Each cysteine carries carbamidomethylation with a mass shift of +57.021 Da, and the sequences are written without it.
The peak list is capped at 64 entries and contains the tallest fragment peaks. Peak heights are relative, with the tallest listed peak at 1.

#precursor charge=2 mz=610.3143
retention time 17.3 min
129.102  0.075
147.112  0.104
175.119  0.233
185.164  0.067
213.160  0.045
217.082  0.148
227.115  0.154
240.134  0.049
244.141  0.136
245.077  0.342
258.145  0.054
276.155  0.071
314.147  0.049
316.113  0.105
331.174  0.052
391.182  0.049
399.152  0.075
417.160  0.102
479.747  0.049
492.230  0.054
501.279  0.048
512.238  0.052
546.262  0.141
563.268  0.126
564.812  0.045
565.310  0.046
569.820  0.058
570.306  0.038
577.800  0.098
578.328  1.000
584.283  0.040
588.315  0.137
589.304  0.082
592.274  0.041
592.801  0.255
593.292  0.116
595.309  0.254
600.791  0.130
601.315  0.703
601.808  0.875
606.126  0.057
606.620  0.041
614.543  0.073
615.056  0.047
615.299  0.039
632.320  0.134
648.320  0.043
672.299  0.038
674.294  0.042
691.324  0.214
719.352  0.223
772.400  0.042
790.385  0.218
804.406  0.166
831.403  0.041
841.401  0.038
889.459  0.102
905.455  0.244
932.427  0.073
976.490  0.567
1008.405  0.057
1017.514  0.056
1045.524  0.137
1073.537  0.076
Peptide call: SRSVASPSCLR (very strong)
Modified residues: only the fixed ones
Precursor error: +0.1 ppm
Explained intensity: 44%
Backbone bonds with an ion: 8 of 10
Precursor neutral mass: 1218.614 Da
Residues whose order the peaks leave open: S1-R2, P7-S8
Assignments:
175.119 y1
227.115 b2-NH3
240.134 internal-SVA-H2O
244.141 b2
258.145 internal-SVA
314.147 b3-NH3
331.174 b3
479.747 y9-H2O²⁺
501.279 b5
570.306 b6-H2O
588.315 b6
601.315 p-H2O²⁺
601.808 p-NH3²⁺
615.299 y5-NH3
632.320 y5
719.352 y6
772.400 b8
790.385 y7
889.459 y8
932.427 b9
976.490 y9

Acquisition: The peptide ions were fragmented by HCD. These are synthetic peptides, not a digest.